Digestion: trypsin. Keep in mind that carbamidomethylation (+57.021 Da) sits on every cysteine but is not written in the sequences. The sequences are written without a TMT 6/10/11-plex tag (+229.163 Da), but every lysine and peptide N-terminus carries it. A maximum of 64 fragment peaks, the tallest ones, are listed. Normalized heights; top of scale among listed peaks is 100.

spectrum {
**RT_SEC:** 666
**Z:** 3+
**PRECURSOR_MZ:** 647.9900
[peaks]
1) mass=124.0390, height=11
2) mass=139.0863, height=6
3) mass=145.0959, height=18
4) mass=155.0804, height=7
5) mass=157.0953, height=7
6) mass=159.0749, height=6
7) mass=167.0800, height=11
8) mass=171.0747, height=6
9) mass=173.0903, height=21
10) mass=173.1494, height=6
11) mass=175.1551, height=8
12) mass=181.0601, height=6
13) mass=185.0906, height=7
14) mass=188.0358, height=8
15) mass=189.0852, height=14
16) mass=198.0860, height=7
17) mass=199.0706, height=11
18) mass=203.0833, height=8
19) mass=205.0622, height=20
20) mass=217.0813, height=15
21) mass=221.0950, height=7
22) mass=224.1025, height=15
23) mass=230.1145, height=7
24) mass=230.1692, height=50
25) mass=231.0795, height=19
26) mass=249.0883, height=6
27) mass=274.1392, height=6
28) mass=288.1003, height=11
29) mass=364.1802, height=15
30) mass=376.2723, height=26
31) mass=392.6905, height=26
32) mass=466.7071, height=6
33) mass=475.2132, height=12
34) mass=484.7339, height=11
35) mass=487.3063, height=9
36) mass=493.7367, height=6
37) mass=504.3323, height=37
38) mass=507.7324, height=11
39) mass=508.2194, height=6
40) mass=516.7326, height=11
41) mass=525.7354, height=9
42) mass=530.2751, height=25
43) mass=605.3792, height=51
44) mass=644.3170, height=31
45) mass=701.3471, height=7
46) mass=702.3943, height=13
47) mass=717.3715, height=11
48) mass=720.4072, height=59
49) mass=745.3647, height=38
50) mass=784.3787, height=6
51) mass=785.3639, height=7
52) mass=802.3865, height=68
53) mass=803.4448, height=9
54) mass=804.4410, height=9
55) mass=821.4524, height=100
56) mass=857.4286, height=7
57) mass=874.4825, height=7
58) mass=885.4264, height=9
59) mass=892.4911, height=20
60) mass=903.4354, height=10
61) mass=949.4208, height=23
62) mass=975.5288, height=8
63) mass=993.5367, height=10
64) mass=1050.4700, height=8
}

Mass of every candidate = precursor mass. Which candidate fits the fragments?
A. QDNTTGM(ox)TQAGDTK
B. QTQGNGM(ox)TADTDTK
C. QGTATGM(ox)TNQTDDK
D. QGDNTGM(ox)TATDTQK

Option D.

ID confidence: very strong
Annotation: 145.0959 int TA-CO; 155.0804 int TA-H2O; 159.0749 int TG; 173.0903 int TA; 189.0852 int TD-CO; 199.0706 int TD-H2O; 205.0622 int GM(ox); 217.0813 int TD; 221.0950 int M(ox)T-CO; 230.1145 int TQ; 230.1692 intact tag; 231.0795 int M(ox)T-H2O; 249.0883 int M(ox)T; 274.1392 int TAT; 376.2723 y1; 487.3063 y2-NH3; 504.3323 y2; 530.2751 b3; 605.3792 y3; 644.3170 b4; 702.3943 y4-H2O; 717.3715 a5; 720.4072 y4; 745.3647 b5; 784.3787 b6-H2O; 785.3639 b6-NH3; 802.3865 b6; 803.4448 y5-H2O; 821.4524 y5; 874.4825 y6-H2O; 885.4264 b7-CH4SO; 892.4911 y6; 949.4208 b7; 975.5288 y7-H2O; 993.5367 y7; 1050.4700 b8